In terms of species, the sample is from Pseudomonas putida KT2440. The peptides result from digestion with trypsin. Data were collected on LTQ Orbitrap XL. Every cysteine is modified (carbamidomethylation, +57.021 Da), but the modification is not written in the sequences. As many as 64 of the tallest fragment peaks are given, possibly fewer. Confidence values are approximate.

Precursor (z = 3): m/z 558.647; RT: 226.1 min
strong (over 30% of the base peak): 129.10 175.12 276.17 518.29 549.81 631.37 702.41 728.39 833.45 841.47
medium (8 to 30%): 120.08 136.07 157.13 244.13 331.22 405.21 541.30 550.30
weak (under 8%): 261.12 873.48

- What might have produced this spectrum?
  KLSVADNIMAILETR
Estimated confidence: near certain

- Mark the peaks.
  175.12	y1
276.17	y2
405.21	y3
518.29	y4
631.37	y5
702.41	y6
728.39	b7
833.45	y7
841.47	b8

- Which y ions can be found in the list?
  y1, y2, y3, y4, y5, y6 and y7.

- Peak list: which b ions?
  b7 and b8.